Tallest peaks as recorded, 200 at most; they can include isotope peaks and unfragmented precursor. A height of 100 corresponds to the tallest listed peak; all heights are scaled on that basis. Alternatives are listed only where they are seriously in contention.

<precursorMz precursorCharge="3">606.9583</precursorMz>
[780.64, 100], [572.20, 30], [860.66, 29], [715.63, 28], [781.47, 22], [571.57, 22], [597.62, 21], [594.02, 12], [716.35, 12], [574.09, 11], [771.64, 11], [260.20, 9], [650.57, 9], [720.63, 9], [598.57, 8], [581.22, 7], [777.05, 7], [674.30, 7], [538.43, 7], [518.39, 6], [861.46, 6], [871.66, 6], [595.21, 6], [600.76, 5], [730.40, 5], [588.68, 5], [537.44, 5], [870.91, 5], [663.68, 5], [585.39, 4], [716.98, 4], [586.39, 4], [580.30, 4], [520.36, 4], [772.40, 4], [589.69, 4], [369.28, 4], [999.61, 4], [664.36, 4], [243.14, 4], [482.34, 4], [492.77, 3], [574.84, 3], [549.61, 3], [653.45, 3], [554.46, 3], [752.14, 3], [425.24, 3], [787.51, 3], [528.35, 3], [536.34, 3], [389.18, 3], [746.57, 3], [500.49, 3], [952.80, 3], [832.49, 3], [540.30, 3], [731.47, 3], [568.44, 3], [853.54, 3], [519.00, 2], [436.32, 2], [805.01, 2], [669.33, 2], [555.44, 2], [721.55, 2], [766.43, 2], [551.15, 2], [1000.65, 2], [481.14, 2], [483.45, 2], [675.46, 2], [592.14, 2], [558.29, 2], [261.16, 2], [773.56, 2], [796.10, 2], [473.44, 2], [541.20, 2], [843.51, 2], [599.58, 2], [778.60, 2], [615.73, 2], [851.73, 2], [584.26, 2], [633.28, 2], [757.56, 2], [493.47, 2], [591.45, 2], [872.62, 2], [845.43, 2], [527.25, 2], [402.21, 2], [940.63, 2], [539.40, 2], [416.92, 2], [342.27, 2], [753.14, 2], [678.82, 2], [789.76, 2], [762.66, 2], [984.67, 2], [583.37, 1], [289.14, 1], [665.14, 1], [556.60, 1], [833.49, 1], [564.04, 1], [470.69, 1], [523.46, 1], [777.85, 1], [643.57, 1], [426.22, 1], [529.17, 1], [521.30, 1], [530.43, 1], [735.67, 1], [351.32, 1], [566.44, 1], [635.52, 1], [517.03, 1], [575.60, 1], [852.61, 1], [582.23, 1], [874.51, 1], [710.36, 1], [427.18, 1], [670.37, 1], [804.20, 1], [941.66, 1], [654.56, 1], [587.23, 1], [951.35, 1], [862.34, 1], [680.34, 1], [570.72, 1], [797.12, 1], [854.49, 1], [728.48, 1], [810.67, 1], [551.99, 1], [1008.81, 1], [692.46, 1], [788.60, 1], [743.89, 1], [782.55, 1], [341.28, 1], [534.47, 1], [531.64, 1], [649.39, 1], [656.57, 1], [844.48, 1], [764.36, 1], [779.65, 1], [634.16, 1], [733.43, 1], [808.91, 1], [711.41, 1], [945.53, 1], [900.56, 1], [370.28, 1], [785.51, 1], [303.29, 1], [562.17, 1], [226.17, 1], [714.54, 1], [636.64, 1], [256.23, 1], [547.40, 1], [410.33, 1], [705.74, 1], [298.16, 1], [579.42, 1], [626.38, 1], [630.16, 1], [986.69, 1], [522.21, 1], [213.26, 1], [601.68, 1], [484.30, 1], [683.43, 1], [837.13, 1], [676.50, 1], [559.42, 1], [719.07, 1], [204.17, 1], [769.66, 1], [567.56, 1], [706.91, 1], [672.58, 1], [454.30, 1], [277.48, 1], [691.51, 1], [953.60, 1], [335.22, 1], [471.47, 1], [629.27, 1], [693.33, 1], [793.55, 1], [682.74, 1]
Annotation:
* 669.33 = y5
* 832.49 = y6
* 594.02 = y9^2
* 650.57 = y10^2
* 715.63 = y11^2
* 780.64 = y12^2
* 860.66 = y13^2
* 574.09 = y13^3
* 260.20 = b2
* 389.18 = b3
* 771.64 = y12-H2O^2
* 670.37 = y5 iso1
* 833.49 = y6 iso1
Hits: {"VC(+57.02)EMLIQLYDQHNR": "near certain, 99%"}
PTMs: carbamidomethylation on C2
Elemental formula: C77H123N23O24S2
Calculated mass: 1817.8553 Da
Mass error: -1.2 ppm
Matched intensity: 31%
Bond coverage: 7 of 13
Measured neutral mass: 1817.853 Da
Order taken from the database: I6-L8, D10-R14

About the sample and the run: The sample was obtained from Eubacterium limosum. Sample conditions: strain: ATCC 8486; material: cells; medium: defined medium with 50 mM proline betaine; treatment: growth substrate proline betaine. Peptides were produced with trypsin as the protease. The instrument in this experiment was Orbitrap Fusion. Fragment m/z values are accurate only to about 0.5.